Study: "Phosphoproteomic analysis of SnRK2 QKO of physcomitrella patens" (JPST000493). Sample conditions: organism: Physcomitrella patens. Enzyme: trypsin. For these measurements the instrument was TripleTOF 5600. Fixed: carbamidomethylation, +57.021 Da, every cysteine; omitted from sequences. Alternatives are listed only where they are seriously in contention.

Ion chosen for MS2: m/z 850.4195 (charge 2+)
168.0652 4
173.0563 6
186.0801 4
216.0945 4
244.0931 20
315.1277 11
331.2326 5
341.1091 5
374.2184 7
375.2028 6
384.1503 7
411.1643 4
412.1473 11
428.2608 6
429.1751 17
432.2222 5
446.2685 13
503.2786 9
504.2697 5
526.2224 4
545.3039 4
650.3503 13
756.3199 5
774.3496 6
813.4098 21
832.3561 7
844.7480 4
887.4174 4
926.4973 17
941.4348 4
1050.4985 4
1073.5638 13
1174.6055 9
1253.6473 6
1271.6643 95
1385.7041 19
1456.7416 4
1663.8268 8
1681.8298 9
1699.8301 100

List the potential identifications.
DGAANPTFLYFGDALK (0.99)

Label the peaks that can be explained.
173.0563: b2
216.0945: a3
244.0931: b3
315.1277: b4
331.2326: y3
411.1643: b5-H2O
412.1473: b5-NH3
429.1751: b5
446.2685: y4
503.2786: y5
526.2224: b6
650.3503: y6
756.3199: b8-H2O
774.3496: b8
813.4098: y7
887.4174: b9
926.4973: y8
1050.4985: b10
1073.5638: y9
1174.6055: y10
1253.6473: y11-H2O
1271.6643: y11
1385.7041: y12
1456.7416: y13
1699.8301: parent

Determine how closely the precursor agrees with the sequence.
m/z calculated: 850.4199. Resulting error: -0.5 ppm.

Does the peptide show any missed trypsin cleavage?
Zero missed sites.

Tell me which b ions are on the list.
b2, b3, b4, b5, b6, b8, b9 and b10.